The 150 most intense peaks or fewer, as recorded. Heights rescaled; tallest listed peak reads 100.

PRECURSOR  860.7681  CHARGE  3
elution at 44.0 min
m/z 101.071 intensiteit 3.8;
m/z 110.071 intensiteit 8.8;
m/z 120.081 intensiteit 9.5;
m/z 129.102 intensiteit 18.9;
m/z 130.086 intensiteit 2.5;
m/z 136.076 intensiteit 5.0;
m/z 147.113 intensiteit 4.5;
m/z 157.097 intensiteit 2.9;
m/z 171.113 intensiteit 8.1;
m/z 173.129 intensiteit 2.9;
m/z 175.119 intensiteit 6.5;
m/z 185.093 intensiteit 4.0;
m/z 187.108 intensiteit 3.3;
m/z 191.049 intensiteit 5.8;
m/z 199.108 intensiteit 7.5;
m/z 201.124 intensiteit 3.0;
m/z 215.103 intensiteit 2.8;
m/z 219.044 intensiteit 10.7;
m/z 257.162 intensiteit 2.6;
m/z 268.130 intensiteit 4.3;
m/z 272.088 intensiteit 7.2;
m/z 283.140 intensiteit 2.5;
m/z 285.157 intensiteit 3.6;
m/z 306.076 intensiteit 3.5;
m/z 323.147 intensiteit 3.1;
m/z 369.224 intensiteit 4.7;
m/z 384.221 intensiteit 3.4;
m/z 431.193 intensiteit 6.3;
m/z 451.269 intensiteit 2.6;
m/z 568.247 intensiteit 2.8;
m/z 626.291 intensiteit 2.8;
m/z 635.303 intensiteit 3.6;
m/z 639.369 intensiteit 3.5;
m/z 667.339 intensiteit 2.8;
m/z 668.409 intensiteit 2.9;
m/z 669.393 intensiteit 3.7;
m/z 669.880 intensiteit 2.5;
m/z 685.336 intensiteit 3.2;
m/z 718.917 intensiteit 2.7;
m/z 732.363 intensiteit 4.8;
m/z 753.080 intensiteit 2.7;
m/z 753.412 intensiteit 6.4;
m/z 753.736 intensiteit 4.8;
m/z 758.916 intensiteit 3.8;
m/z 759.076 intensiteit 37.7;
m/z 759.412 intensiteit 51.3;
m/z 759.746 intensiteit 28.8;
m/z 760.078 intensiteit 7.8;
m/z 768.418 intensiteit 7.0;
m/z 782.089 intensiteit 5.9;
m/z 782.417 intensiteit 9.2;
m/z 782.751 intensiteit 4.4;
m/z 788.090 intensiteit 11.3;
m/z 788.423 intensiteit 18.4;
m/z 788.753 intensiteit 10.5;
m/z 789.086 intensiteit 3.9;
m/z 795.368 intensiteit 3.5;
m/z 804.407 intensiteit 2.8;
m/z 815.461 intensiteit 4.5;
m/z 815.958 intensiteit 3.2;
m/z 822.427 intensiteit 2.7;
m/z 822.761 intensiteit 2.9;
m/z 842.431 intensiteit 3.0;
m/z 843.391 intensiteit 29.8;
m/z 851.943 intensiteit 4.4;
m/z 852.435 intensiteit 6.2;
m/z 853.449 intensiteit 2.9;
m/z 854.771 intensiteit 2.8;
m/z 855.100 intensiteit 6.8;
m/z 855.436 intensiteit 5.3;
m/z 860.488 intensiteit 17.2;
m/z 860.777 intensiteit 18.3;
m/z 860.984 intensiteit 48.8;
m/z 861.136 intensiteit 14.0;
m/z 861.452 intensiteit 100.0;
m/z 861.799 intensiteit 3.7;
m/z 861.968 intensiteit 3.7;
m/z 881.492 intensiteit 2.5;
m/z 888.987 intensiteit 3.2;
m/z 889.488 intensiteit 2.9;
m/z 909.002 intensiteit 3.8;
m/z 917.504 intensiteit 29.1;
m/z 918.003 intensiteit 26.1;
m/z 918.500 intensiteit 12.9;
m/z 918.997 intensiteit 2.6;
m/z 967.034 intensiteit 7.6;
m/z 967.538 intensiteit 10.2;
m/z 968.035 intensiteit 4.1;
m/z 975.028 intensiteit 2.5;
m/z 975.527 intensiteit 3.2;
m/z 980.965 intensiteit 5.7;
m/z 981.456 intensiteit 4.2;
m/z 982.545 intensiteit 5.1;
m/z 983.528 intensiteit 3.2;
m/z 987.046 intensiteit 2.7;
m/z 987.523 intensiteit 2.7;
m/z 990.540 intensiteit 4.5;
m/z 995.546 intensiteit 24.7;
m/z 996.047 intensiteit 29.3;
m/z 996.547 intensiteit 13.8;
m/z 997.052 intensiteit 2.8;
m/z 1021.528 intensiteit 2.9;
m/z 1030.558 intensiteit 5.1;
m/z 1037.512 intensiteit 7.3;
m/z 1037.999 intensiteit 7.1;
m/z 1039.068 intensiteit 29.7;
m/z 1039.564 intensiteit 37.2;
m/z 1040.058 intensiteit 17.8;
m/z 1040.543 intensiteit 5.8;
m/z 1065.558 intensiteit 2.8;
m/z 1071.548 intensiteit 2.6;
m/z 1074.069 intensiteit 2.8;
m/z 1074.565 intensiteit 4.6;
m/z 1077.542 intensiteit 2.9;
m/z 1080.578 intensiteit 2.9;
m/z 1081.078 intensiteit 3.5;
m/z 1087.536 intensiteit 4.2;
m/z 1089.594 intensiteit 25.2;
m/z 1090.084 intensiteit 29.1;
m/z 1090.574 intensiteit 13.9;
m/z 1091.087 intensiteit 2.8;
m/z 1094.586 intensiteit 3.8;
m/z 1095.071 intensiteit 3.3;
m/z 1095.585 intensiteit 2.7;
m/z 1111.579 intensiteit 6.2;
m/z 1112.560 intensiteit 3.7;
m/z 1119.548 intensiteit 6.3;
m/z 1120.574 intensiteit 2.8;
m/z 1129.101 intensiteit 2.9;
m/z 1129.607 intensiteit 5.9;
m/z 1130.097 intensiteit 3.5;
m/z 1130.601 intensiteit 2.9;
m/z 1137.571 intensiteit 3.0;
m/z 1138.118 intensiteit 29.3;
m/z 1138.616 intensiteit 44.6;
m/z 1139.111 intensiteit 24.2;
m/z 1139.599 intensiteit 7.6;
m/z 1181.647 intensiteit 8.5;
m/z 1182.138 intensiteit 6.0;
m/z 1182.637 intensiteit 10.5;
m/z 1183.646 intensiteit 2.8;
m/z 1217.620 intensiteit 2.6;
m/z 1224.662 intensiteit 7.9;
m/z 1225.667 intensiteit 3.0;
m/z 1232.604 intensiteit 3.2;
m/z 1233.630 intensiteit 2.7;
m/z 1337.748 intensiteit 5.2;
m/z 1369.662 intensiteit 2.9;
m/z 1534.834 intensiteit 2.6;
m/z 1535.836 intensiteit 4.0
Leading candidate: DCSPTSGVGFIRQLEEAVRPYGAK
Chance of being right: 0.99
Molecular formula: C112H178N32O36S
Theoretical neutral mass: 2579.2802 Da
Backbone bonds with an ion: 13 of 23
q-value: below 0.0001
Protein's organism: Akkermansia muciniphila
Ions assigned: 101.071 imm Q, 120.081 imm F, 129.102 y1-H2O, 130.086 y1-NH3, 136.076 imm Y, 147.113 y1, 191.049 a2, 201.124 y2-NH3, 219.044 b2, 257.162 y3-H2O, 306.076 b3, 758.916 y13++, 759.076 y21+++, 759.412 y21+++ iso1, 759.746 y21+++ iso2, 760.078 y21+++ iso3, 788.090 y22+++, 788.423 y22+++ iso1, 788.753 y22+++ iso2, 789.086 y22+++ iso3, 815.461 y14++, 815.958 y14++ iso1, 822.427 y23+++, 822.761 y23+++ iso1, 854.771 parent-H2O+++, 855.100 parent-NH3+++, 855.436 parent-NH3+++ iso1, 888.987 y15++, 889.488 y15++ iso1, 909.002 y16-NH3++, 917.504 y16++, 918.003 y16++ iso1, 918.500 y16++ iso2, 918.997 y16++ iso3, 967.034 y17++, 967.538 y17++ iso1, 968.035 y17++ iso2, 987.046 y18-NH3++, 990.540 y9, 995.546 y18++, 996.047 y18++ iso1, 996.547 y18++ iso2, 997.052 y18++ iso3, 1030.558 y19-NH3++, 1039.068 y19++, 1039.564 y19++ iso1, 1040.058 y19++ iso2, 1080.578 y20-H2O++, 1081.078 y20-H2O++ iso1, 1089.594 y20++, 1129.101 y21-H2O++, 1129.607 y21-NH3++, 1138.118 y21++, 1138.616 y21++ iso1, 1139.111 y21++ iso2, 1181.647 y22++

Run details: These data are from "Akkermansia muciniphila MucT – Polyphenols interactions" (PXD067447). The origin of the sample is Akkermansia muciniphila ATCC BAA-835. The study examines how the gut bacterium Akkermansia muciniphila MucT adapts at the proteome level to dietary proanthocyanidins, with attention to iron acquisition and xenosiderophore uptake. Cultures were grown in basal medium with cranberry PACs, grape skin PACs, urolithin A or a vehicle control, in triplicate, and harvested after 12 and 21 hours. Conditions of this sample: strain: MucT (ATCC BAA-835); material: cells; medium: basal medium; treatment: vehicle control; time: 21 h. The peptides result from digestion with trypsin. Recorded with HCD fragmentation (instrument: Orbitrap Exploris 480).